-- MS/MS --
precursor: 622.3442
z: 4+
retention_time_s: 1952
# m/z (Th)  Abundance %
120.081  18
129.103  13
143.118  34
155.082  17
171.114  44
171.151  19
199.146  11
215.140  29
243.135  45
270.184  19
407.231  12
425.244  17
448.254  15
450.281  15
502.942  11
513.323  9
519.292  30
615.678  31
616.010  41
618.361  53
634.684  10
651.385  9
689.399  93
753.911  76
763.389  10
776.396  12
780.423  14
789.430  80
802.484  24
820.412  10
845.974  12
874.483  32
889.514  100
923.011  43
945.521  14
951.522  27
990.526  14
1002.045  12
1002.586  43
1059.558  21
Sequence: VAVVDTGPGIAPADRELIFDKFR
P(correct): 99%
Modifications: none
Molecular formula: C113H180N30O33
Theoretical neutral mass: 2485.3329 Da
Precursor error: +5.9 ppm
Explained intensity: 51%
Bond coverage: 11 of 22
Fragment assignments: immonium F 120.081, a2 143.118, internal GP 155.082, b2 171.114, internal VV-28 171.151, internal VV 199.146, b3 270.184, y3 450.281, y12^3 502.942, y16^3 615.678, y16^3 13C 616.010, y17^3 634.684, y12^2 753.911, y13-18^2 780.423, y13^2 789.430, y14^2 845.974, y15^2 874.483, y16^2 923.011, y17^2 951.522, y18^2 1002.045, y19^2 1059.558
Looks chimeric with: ELISLAVAATTR (2+), giving b2 243.135, y4 448.254, y5 519.292, y6 618.361, y7 689.399, y8 802.484, y9 889.514

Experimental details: Experimental condition: material: cells; genotype: wild type; treatment: electron donor: methanol; dose: 20 mM; medium: sulfate basal medium with cobalt and vitamin B12; time: mid-exponential phase. The enzyme used for digestion was trypsin. Fragmentation: HCD; instrument: Orbitrap Exploris 480.